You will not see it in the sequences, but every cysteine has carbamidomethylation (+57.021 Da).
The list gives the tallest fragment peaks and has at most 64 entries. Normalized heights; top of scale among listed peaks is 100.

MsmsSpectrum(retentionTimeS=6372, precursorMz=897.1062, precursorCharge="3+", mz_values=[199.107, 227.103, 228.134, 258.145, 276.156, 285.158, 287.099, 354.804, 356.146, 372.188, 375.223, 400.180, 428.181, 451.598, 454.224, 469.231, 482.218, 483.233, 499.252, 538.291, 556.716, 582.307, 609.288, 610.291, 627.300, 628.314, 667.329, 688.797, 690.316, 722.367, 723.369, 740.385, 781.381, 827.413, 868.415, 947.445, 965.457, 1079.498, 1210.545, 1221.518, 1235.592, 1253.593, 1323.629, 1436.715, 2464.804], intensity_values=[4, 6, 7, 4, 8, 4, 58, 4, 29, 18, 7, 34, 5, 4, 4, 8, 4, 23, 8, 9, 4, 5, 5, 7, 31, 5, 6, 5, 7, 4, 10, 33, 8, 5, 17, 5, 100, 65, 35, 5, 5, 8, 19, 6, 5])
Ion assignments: y(2) (276.156) | y(3) (375.223) | y(4) (538.291) | y(5) (667.329) | y(6) (781.381) | y(7) (868.415) | y(8) (965.457) | y(8)++ (483.233) | y(9) (1079.498) | y(10) (1210.545) | y(11) (1323.629) | y(12) (1436.715) | b(3) (287.099) | b(4) (400.180) | b(5) (499.252) | b(6) (627.300) | b(7) (740.385) | b(12) (1253.593) | y(2)-H2O (258.145) | y(8)-H2O (947.445) | b(5)-NH3 (482.218) | b(6)-H2O (609.288) | b(6)-NH3 (610.291) | b(7)-NH3 (723.369) | b(12)-H2O (1235.592) | a(4) (372.188) | int. TP (199.107) | int. PE (227.103) | int. NI (228.134) | int. GNI (285.158) | int. PEE (356.146) | int. PSNE (428.181) | int. PEEI (469.231)
Proposed peptide: DGNIVQIGTPEEILMNPSNEYVEK (prob. 99%)
Mods: none; Chemical formula: C116H185N29O42S; Theoretical neutral mass: 2688.2953 Da; Precursor error: +0.6 ppm; Matched intensity: 91%; Cleavages seen: 16 of 23; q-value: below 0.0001; Taxon: Bacillus subtilis

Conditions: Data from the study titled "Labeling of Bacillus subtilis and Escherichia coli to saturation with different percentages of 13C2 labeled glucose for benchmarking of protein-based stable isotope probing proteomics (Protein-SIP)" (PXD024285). Species listed for the study: Escherichia coli and Bacillus subtilis subsp. subtilis 6051-HGW. Sample conditions: strain: ATCC 6051; material: cells; medium: Bacillus minimal medium with glucose; treatment: glucose-2-13C labeling; dose: 0% 13C2 glucose (natural abundance). Protease used: trypsin. How were the spectra acquired? On Q Exactive Plus, using HCD.